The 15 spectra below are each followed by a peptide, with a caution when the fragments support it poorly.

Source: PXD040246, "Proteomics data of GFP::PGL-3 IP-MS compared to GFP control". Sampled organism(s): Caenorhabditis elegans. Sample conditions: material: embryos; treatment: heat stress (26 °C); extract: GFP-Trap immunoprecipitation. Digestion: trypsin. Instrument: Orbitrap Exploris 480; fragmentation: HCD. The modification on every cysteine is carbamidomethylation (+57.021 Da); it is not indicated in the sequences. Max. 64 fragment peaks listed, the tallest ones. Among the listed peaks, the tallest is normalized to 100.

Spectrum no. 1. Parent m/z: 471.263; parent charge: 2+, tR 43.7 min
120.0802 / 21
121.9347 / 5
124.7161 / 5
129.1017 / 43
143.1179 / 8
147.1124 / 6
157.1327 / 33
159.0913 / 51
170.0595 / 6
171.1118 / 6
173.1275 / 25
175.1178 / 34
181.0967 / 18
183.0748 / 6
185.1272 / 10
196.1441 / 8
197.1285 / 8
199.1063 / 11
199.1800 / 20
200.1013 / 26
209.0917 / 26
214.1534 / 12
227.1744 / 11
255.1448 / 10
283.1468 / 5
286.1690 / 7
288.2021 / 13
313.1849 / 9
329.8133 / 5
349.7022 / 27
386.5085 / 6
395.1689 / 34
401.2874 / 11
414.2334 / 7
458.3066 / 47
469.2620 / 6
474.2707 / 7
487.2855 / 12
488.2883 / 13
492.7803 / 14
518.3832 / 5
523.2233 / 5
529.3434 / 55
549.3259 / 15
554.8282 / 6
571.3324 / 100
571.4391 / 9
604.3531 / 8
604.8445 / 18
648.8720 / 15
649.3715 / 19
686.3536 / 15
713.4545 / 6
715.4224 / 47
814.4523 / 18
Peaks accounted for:
175.1178 y1 +R
288.2021 y2 +I
401.2874 y3 +L
458.3066 y4 +G
529.3434 y5 +A
715.4224 y6 +W
349.7022 y6-NH3²⁺
209.0917 b2-H2O
395.1689 b3-H2O
523.2233 b5-H2O
199.1063 a2
159.0913 imm(W)
Hits:
1) EPWAGLIR, 0.98
Modifications: none; Chemical formula: C44H68N12O11; Bonds covered: 6 of 7; Order not fixed by the main ion series: E1-P2

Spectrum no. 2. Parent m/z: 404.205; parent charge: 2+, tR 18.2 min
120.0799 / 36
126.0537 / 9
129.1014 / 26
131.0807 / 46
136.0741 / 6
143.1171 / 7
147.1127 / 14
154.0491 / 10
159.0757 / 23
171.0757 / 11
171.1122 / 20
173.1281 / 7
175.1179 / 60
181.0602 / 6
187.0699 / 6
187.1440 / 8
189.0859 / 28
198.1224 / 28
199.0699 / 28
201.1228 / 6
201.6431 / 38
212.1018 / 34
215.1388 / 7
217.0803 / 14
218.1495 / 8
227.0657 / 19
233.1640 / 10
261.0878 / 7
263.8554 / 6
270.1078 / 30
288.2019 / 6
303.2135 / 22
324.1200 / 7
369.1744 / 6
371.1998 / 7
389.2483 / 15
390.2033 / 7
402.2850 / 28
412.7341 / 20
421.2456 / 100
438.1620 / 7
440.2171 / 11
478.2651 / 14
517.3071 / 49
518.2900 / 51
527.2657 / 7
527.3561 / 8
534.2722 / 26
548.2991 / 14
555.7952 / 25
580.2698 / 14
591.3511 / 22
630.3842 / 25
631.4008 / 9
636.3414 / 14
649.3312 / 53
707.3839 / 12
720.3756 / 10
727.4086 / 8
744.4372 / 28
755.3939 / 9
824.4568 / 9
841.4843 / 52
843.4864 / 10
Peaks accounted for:
175.1179 y1 +R
389.2483 y3 +LT
518.2900 y4 +E
649.3312 y5 +M
159.0757 b2 +SA
131.0807 a2
Hits:
1) SAMELTR, 0.80

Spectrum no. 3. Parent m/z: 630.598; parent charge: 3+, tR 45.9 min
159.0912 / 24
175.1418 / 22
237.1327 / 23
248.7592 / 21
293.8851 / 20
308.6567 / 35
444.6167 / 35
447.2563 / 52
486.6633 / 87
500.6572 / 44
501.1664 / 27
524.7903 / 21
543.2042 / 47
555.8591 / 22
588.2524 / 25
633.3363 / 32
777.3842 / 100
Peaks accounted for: nothing assigned
Hits: no peptide assigned

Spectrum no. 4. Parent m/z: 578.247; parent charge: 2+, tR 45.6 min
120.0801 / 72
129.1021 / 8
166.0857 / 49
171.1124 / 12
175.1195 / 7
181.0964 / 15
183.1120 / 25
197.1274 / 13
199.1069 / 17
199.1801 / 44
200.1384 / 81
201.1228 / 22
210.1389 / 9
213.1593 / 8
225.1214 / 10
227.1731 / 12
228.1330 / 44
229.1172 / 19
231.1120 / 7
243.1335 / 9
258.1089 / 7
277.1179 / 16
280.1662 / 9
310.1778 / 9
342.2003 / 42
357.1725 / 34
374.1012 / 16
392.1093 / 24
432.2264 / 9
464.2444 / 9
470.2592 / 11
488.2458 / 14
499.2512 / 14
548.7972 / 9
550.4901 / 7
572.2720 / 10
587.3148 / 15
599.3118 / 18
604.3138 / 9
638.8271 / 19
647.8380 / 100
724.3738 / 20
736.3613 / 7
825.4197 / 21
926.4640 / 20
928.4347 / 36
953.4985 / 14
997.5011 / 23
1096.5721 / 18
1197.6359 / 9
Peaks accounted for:
166.0857 y1 +F
228.1330 b2 +NL
357.1725 b3 +E
470.2592 b4 +I
277.1179 y2-H2O
200.1384 a2
374.1012 internal-EDM[Oxidation]-H2O
392.1093 internal-EDM[Oxidation]
120.0801 imm(F)
Hits:
1) NLEIEDM[Oxidation]EF, 0.80

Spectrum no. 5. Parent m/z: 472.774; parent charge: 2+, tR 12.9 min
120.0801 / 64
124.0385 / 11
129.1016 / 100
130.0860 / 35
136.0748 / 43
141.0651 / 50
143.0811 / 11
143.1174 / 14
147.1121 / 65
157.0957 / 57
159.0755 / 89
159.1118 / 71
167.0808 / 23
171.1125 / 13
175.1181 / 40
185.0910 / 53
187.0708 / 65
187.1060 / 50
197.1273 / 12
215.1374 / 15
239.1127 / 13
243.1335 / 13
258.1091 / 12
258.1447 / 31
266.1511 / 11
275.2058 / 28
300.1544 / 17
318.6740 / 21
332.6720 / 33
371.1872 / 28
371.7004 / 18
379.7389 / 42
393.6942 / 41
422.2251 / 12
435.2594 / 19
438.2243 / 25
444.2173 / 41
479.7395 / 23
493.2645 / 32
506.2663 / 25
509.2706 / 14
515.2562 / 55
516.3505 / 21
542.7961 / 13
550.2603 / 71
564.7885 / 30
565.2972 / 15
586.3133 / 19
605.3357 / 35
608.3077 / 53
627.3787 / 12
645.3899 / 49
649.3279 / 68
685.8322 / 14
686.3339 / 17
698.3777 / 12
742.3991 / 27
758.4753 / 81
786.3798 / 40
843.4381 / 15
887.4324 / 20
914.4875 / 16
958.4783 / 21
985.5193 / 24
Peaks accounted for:
147.1121 y1 +K
275.2058 y2 +K
516.3505 y4 +QI
645.3899 y5 +E
758.4753 y6 +L
379.7389 y6²⁺
187.0708 b2 +GE
300.1544 b3 +L
129.1016 y1-H2O
130.0860 y1-NH3
627.3787 y5-H2O
435.2594 y7-H2O²⁺
159.0755 a2
Hits:
1) GELEQIKK, 0.80

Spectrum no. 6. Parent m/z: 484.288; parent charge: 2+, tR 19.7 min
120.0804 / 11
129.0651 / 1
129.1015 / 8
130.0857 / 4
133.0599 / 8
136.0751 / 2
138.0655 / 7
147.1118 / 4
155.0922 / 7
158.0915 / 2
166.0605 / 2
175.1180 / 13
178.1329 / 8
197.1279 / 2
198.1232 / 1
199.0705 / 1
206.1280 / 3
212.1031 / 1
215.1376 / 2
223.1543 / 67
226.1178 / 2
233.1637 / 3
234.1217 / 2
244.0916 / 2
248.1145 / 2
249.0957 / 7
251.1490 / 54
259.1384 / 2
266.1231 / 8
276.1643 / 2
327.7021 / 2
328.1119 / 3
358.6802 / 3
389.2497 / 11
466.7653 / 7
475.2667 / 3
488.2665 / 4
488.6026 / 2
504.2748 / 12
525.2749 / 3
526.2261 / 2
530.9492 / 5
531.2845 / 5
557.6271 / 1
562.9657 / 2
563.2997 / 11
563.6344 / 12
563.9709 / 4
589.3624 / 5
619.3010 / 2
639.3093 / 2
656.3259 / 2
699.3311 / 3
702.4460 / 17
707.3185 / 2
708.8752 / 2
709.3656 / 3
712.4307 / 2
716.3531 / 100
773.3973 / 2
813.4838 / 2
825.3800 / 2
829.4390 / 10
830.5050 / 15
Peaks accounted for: nothing assigned
Hits: unidentified

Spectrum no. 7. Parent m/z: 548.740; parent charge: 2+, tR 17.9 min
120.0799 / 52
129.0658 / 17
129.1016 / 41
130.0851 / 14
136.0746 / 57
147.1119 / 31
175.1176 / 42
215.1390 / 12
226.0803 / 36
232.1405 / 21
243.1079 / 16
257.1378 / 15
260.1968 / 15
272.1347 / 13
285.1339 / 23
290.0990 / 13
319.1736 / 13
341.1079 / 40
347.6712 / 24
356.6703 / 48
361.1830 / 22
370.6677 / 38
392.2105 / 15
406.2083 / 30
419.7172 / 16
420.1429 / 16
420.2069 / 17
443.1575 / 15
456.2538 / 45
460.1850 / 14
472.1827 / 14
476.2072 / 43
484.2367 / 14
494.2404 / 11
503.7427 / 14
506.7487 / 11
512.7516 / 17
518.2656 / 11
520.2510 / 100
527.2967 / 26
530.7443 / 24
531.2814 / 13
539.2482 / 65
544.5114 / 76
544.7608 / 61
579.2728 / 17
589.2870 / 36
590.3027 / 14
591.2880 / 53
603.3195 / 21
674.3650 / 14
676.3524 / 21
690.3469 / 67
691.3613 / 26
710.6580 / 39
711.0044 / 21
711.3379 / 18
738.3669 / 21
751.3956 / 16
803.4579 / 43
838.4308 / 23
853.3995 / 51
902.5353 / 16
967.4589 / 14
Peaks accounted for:
175.1176 y1 +R
520.2510 y4 +PM[Oxidation]T
591.2880 y5 +A
456.2538 y4-CH4SO
226.0803 b2-H2O
341.1079 b3-H2O
120.0799 imm(F)
Hits:
1) ENDFAPM[Oxidation]TR, 0.95
Modifications: oxidation on M7; Chemical formula: C45H69N13O17S; Bonds covered: 3 of 8; Order not fixed by the main ion series: E1-F4, P6-T8

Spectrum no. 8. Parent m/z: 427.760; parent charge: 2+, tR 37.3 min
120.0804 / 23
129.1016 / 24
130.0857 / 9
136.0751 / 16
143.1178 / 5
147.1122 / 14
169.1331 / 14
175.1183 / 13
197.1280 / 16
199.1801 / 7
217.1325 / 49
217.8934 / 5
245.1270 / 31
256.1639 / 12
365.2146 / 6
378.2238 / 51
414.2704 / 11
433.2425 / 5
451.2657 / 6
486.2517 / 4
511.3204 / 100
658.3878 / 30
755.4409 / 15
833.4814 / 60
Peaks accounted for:
147.1122 y1 +K
414.2704 y4 +PGI
511.3204 y5 +P
256.1639 y5²⁺
658.3878 y6 +F
755.4409 y7 +P
378.2238 y7²⁺
197.1280 b2 +VP
129.1016 y1-H2O
130.0857 y1-NH3
169.1331 a2
217.1325 internal-PF-CO
245.1270 internal-PF
365.2146 internal-PPGI
120.0804 imm(F)
Hits:
1) VPFPPGIK, 0.95
Modifications: none; Chemical formula: C43H67N9O9; Bonds covered: 5 of 7; Order not fixed by the main ion series: P5-I7

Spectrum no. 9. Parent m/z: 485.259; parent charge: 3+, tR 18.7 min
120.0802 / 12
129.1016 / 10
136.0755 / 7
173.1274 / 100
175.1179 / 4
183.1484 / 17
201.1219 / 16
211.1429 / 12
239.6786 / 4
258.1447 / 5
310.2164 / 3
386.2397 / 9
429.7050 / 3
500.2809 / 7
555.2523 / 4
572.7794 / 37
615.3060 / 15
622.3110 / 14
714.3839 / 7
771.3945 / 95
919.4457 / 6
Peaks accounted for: nothing assigned
Hits: unidentified

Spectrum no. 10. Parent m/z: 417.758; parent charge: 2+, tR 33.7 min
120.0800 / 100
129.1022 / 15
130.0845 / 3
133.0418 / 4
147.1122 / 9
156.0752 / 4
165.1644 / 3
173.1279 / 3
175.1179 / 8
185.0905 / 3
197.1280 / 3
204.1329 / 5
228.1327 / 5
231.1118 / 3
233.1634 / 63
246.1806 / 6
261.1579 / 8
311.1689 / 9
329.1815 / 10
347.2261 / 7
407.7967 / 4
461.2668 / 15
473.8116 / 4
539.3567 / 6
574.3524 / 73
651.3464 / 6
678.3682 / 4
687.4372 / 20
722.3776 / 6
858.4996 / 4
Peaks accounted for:
147.1122 y1 +K
246.1806 y2 +V
347.2261 y3 +T
461.2668 y4 +N
574.3524 y5 +I
687.4372 y6 +I
261.1579 b2 +FI
129.1022 y1-H2O
130.0845 y1-NH3
233.1634 a2
228.1327 internal-IN
311.1689 internal-INT-H2O
329.1815 internal-INT
120.0800 imm(F)
Hits:
1) FIINTVK, 0.98
Modifications: none; Chemical formula: C40H67N9O10; Bonds covered: 6 of 6; Order not fixed by the main ion series: none

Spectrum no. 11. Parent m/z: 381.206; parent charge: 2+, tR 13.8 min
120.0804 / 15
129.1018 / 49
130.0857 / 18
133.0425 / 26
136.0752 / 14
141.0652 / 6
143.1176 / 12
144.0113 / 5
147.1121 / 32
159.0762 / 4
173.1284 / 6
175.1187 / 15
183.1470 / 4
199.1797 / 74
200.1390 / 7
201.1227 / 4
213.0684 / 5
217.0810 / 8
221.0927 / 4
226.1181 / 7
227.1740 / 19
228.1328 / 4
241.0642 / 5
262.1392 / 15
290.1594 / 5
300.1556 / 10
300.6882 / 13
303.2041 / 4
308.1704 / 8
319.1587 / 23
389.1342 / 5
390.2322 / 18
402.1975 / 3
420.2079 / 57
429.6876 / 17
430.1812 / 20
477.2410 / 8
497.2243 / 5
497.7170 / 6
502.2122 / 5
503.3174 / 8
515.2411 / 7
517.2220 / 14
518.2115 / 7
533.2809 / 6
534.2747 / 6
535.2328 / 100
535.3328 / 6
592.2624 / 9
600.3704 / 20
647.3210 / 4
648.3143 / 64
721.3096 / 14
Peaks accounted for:
147.1121 y1 +K
262.1392 y2 +D
319.1587 y3 +G
420.2079 y4 +T
535.2328 y5 +D
648.3143 y6 +L
227.1740 b2 +LL
129.1018 y1-H2O
130.0857 y1-NH3
402.1975 y4-H2O
517.2220 y5-H2O
518.2115 y5-NH3
199.1797 a2
141.0652 internal-TG-H2O
159.0762 internal-TG
217.0810 internal-DT
Hits:
1) LLDTGDK, 0.95
Modifications: none; Chemical formula: C32H56N8O13; Bonds covered: 6 of 6; Order not fixed by the main ion series: none

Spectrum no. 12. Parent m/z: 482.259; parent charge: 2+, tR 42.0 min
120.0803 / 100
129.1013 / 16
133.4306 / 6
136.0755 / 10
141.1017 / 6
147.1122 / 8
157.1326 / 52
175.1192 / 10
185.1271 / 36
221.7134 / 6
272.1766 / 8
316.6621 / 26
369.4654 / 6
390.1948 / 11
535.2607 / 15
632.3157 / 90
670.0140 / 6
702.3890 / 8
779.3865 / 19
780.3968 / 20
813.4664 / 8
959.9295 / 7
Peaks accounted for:
175.1192 y1 +R
535.2607 y4 +LCS
632.3157 y5 +P
316.6621 y5²⁺
779.3865 y6 +F
390.1948 y6²⁺
185.1271 b2 +AL
157.1326 a2
120.0803 imm(F)
Hits:
1) ALFPLCSR, 0.80

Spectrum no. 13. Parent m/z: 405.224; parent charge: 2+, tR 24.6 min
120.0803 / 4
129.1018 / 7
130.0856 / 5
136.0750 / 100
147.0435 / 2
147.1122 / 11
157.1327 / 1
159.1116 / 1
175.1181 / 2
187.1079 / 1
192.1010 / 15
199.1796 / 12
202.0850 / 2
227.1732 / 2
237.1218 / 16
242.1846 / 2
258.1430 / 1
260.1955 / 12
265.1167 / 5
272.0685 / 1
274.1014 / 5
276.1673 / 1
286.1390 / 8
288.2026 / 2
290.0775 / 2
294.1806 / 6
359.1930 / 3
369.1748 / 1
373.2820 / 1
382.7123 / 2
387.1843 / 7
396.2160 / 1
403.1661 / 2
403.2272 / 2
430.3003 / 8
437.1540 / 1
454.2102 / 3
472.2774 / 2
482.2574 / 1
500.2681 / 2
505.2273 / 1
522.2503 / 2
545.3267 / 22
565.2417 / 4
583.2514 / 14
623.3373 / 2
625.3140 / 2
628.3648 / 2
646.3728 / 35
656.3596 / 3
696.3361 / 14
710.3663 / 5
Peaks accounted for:
147.1122 y1 +K
260.1955 y2 +L
373.2820 y3 +L
430.3003 y4 +G
545.3267 y5 +D
646.3728 y6 +T
265.1167 b2 +YT
129.1018 y1-H2O
130.0856 y1-NH3
242.1846 y2-H2O
628.3648 y6-H2O
237.1218 a2
396.2160 precursor-H2O²⁺
199.1796 internal-LL-CO
227.1732 internal-LL
274.1014 internal-TDG
286.1390 internal-DGL
387.1843 internal-TDGL
136.0750 imm(Y)
Hits:
1) YTDGLLK, 0.98
Modifications: none; Chemical formula: C37H60N8O12; Bonds covered: 6 of 6; Order not fixed by the main ion series: none

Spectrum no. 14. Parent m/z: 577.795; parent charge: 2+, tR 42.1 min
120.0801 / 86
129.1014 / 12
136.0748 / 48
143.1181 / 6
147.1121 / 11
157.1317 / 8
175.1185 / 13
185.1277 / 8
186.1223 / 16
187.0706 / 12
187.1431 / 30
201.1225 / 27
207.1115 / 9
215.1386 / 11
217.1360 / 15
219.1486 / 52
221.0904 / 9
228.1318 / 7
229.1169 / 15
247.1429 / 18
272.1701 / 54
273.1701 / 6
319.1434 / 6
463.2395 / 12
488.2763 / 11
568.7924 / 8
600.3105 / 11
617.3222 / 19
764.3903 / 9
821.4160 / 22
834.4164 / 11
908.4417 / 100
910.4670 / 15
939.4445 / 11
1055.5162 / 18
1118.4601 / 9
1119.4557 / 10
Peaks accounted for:
175.1185 y1 +R
488.2763 y4 +AIE
617.3222 y5 +E
764.3903 y6 +F
821.4160 y7 +G
908.4417 y8 +S
1055.5162 y9 +F
247.1429 b2 +VF
219.1486 a2
568.7924 precursor-H2O²⁺
157.1317 internal-AI-CO
185.1277 internal-AI
120.0801 imm(F)
Hits:
1) VFSGFEAIER, 0.99
Modifications: none; Chemical formula: C53H79N13O16; Bonds covered: 7 of 9; Order not fixed by the main ion series: A7-E9

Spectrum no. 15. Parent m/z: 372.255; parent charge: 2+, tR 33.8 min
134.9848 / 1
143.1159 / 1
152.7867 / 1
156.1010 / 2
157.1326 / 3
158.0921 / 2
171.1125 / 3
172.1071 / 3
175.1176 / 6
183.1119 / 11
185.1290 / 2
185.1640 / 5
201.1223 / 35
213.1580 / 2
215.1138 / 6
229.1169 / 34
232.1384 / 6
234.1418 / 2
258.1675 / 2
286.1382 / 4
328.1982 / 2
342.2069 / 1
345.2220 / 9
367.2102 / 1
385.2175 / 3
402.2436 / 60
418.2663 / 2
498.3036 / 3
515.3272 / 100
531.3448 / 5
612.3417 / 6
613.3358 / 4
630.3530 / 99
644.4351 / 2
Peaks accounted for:
234.1418 y2 +SK
418.2663 y4 +AL
531.3448 y5 +I
644.4351 y6 +L
213.1580 b2 +VL
201.1223 y4-NH3²⁺
185.1640 a2
Hits:
1) VLIALSK, 0.60